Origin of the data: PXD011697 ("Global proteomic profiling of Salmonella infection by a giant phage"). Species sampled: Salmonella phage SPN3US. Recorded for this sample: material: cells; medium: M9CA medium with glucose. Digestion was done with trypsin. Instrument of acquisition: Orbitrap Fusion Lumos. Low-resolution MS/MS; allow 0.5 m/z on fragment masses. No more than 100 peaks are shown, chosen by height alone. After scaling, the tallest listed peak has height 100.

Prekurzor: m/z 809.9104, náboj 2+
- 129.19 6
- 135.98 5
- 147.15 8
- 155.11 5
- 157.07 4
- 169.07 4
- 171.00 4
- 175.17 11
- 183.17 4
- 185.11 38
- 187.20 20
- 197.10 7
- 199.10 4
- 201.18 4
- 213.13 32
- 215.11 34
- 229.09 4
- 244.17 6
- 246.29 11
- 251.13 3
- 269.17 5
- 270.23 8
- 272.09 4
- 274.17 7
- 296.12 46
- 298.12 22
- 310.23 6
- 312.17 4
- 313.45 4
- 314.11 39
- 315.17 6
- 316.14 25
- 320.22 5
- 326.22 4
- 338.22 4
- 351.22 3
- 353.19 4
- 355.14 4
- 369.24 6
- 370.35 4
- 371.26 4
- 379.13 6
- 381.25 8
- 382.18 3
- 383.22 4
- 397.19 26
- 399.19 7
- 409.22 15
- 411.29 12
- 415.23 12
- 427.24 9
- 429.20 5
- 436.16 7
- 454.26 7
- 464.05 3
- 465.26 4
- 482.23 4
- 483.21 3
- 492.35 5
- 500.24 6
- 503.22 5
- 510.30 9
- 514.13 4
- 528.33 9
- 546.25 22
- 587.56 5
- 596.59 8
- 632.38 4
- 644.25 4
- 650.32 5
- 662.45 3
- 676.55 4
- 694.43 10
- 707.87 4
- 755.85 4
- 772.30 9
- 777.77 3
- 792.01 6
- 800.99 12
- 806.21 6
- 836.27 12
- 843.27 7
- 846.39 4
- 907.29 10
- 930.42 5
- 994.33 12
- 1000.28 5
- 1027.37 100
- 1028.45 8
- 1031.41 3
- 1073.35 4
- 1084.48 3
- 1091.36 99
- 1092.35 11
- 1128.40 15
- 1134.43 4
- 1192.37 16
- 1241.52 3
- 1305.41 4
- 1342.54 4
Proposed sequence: VITLTPSAGEM[+15.9949]QEAR (0.99)
Formula: C67H115N19O25S; Precursor mass error: +1.9 ppm; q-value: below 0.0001; Neutral mass: 1617.806 Da; Residues whose order the peaks leave open: V1-I2, G9-E10, Q12-A14
Fragment ions: 157.07 is y1-H2O; 175.17 is y1; 185.11 is a2; 213.13 is b2; 229.09 is y2-NH3; 296.12 is b3-H2O; 314.11 is b3; 399.19 is a4; 409.22 is b4-H2O; 427.24 is b4; 500.24 is a5; 503.22 is y4; 510.30 is b5-H2O; 528.33 is b5; 546.25 is y10++; 650.32 is y5; 800.99 is prec-H2O++; 836.27 is y7; 907.29 is y8; 994.33 is y9; 1073.35 is y10-H2O; 1091.36 is y10; 1092.35 is y10 isotope; 1192.37 is y11